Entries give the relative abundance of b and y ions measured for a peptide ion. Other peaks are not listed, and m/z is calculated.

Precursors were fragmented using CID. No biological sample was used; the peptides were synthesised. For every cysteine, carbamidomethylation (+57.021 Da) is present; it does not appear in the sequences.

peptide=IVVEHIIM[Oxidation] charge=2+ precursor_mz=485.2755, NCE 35
- 757.391 (100) [y6+]
- 804.498 (37) [b7+]
- 213.160 (33) [b2+]
- 166.053 (13) [y1+]
- 691.414 (10) [b6+]
- 658.323 (8) [y5+]
- 279.137 (6) [y2+]
- 379.199 (6) [y6++]
- 529.280 (4) [y4+]
- 312.228 (3) [b3+]
- 856.460 (3) [y7+]
- 441.271 (2) [b4+]
- 578.330 (2) [b5+]
- 402.753 (1) [b7++]

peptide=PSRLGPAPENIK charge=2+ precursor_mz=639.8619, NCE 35
- 679.389 (100) [b7+]
- 510.267 (83) [b10++]
- 511.299 (71) [b5+]
- 566.809 (67) [b11++]
- 600.335 (62) [y5+]
- 905.484 (44) [b9+]
- 1132.611 (35) [b11+]
- 1019.527 (33) [b10+]
- 341.193 (25) [b3+]
- 454.277 (25) [b4+]
- 608.352 (21) [b6+]
- 374.240 (17) [y3+]
- 938.531 (17) [y9+]
- 768.425 (12) [y7+]
- 825.446 (12) [y8+]
- 591.336 (10) [y11++]
- 453.246 (8) [b9++]
- 260.197 (6) [y2+]
- 547.819 (6) [y10++]
- 340.198 (4) [b7++]
- 388.724 (4) [b8++]
- 469.769 (4) [y9++]
- 503.282 (4) [y4+]
- 776.441 (4) [b8+]
- 671.372 (2) [y6+]

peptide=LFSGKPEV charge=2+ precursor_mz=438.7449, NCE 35
- 616.330 (100) [y6+]
- 261.160 (41) [b2+]
- 380.205 (6) [b7++]
- 529.298 (6) [y5+]
- 348.192 (4) [b3+]
- 759.404 (4) [b7+]
- 763.398 (4) [y7+]

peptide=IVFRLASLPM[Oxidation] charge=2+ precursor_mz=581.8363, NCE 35
- 900.567 (100) [b8+]
- 263.106 (63) [y2+]
- 700.450 (17) [b6+]
- 787.482 (10) [b7+]
- 463.222 (9) [y4+]
- 376.190 (8) [y3+]
- 950.513 (5) [y8+]
- 499.313 (4) [b9++]
- 475.760 (3) [y8++]
- 534.259 (3) [y5+]
- 516.329 (2) [b4+]
- 525.294 (2) [y9++]
- 629.413 (2) [b5+]
- 647.343 (1) [y6+]

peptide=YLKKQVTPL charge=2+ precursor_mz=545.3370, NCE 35
- 861.519 (100) [b7+]
- 229.155 (63) [y2+]
- 407.263 (23) [y7++]
- 463.805 (23) [y8++]
- 813.519 (21) [y7+]
- 760.472 (19) [b6+]
- 685.424 (13) [y6+]
- 330.202 (11) [y3+]
- 277.155 (7) [b2+]
- 479.790 (7) [b8++]
- 431.263 (4) [b7++]
- 533.345 (3) [b4+]
- 661.403 (3) [b5+]
- 331.205 (2) [b5++]
- 405.250 (2) [b3+]

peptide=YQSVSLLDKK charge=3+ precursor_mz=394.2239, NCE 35
- 445.271 (100) [y8++]
- 275.208 (34) [y2+]
- 292.129 (27) [b2+]
- 509.301 (21) [y9++]
- 503.319 (17) [y4+]
- 147.113 (10) [y1+]
- 138.108 (8) [y2++]
- 703.435 (7) [y6+]
- 252.163 (6) [y4++]
- 352.221 (5) [y6++]
- 616.403 (5) [y5+]
- 678.346 (5) [b6+]
- 308.705 (4) [y5++]
- 565.262 (4) [b5+]
- 906.457 (4) [b8+]
- 379.161 (2) [b3+]
- 889.535 (2) [y8+]
- 478.230 (1) [b4+]
- 517.779 (1) [b9++]

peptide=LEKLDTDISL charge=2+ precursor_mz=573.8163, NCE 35
- 928.499 (100) [b8+]
- 508.269 (54) [b9++]
- 219.134 (48) [y2+]
- 904.499 (23) [y8+]
- 1015.531 (20) [b9+]
- 815.415 (19) [b7+]
- 599.340 (18) [b5+]
- 464.753 (11) [b8++]
- 548.293 (11) [y5+]
- 700.388 (11) [b6+]
- 484.313 (10) [b4+]
- 243.134 (9) [b2+]
- 332.218 (7) [y3+]
- 371.229 (7) [b3+]
- 776.404 (7) [y7+]
- 447.245 (5) [y4+]
- 517.274 (4) [y9++]
- 663.320 (4) [y6+]
- 408.211 (3) [b7++]
- 1033.541 (3) [y9+]
- 452.753 (1) [y8++]

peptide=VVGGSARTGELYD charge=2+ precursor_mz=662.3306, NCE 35
- 595.812 (100) [b12++]
- 596.256 (48) [y5+]
- 1125.517 (48) [y11+]
- 1027.553 (47) [b11+]
- 563.262 (33) [y11++]
- 297.108 (20) [y2+]
- 914.469 (20) [b10+]
- 627.357 (19) [b7+]
- 612.796 (16) [y12++]
- 514.280 (15) [b11++]
- 539.235 (10) [y4+]
- 924.442 (8) [y8+]
- 410.192 (7) [y3+]
- 697.304 (7) [y6+]
- 853.405 (7) [y7+]
- 728.405 (6) [b8+]
- 785.426 (6) [b9+]
- 1011.474 (6) [y9+]
- 199.144 (5) [b2+]
- 457.738 (4) [b10++]
- 256.166 (3) [b3+]
- 462.725 (3) [y8++]
- 506.241 (3) [y9++]
- 1068.496 (3) [y10+]
- 400.219 (2) [b5+]
- 471.256 (2) [b6+]
- 534.751 (2) [y10++]
- 313.187 (1) [b4+]